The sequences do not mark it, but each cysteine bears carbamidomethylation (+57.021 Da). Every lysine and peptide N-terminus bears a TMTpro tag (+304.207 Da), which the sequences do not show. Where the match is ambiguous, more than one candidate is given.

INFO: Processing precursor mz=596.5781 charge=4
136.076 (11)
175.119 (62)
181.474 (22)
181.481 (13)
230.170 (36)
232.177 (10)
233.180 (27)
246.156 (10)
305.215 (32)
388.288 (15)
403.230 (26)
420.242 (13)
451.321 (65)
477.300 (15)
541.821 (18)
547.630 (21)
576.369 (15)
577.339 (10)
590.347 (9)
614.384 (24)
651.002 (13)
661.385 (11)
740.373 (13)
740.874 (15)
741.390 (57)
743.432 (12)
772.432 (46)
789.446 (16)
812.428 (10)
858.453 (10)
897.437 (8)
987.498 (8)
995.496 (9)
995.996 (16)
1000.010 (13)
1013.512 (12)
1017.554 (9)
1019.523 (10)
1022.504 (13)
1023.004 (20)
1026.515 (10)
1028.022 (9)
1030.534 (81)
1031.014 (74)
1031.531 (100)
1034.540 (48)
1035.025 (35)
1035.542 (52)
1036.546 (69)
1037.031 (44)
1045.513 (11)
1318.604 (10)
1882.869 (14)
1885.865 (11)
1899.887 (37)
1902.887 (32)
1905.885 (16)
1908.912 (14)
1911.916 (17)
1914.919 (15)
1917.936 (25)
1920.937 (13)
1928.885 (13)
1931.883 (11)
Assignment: KESEASREDEYK
Confidence: 90%
PTMs: only the fixed ones | Chemical formula: C84[13C]21H170N20[15N]6O35 | Calculated mass: 2382.2849 Da | Error: -0.7 ppm | Bonds covered: 8 of 11 | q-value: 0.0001 | Source protein: Protein phosphatase 1 regulatory subunit 12A (Ppp1r12a, Q9DBR7) | Organism: Mus musculus | Measured neutral mass: 2382.283 Da | Order taken from the database: K1-S3, S6-R7
Fragment ions: 451.321 y1; 614.384 y2; 743.432 y3; 858.453 y4; 987.498 y5; 477.300 b3++; 541.821 b4++; 577.339 b5++; 547.630 b9+++; 812.428 b9-NH3++; 136.076 imm. Y; 305.215 tag ion

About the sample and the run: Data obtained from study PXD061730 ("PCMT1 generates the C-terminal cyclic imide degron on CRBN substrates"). The study covers Homo sapiens and Mus musculus. The digest was prepared with trypsin. The mass spectrometer used was Orbitrap Eclipse, with HCD as the fragmentation method.